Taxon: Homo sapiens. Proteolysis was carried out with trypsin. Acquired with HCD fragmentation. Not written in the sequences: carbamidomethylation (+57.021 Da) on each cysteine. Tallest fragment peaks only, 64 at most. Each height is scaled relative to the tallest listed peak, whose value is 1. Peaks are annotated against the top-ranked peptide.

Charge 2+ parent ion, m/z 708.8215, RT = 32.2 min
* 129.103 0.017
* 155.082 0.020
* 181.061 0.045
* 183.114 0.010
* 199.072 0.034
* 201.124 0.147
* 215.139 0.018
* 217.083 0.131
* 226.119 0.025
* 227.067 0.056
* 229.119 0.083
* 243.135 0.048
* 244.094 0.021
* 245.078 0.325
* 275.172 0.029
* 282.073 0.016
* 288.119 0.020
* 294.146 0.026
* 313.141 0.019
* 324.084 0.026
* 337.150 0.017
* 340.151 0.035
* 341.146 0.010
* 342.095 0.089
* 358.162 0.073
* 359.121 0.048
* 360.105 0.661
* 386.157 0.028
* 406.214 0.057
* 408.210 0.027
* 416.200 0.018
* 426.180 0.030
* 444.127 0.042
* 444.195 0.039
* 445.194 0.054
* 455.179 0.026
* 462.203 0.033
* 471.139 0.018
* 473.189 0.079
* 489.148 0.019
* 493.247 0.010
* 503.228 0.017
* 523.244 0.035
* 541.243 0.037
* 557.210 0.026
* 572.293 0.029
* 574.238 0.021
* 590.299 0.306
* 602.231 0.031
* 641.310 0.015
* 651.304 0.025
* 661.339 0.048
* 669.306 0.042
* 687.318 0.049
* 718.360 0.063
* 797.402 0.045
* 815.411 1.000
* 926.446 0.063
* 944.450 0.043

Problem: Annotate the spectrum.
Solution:
y(3): 275.172
y(4): 406.214
y(5): 493.247
y(6): 590.299
y(7): 661.339
y(8): 718.360
y(9): 815.411
y(9)++: 408.210
y(10): 944.450
y(13)++: 651.304
b(2): 245.078
b(3): 360.105
b(4): 473.189
b(5): 602.231
y(1)-H2O: 129.103
y(2)-NH3: 201.124
y(6)-H2O: 572.293
y(9)-H2O: 797.402
y(10)-H2O: 926.446
b(2)-H2O: 227.067
b(3)-H2O: 342.095
b(4)-H2O: 455.179
a(2): 217.083
a(4): 445.194
a(5): 574.238
PG internal: 155.082
LE-CO internal: 215.139
PGA internal: 226.119
DL internal: 229.119
LE internal: 243.135
Q[Deamidated]DL internal: 358.162
PSMGA internal: 444.195
PGAPSM internal: 541.243

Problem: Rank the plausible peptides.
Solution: DQ[Deamidated]DLEPGAPSMGAK - 99%

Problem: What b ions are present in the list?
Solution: b2, b3, b4 and b5.

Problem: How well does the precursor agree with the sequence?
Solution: Expected m/z 708.8192; deviation +3.2 ppm.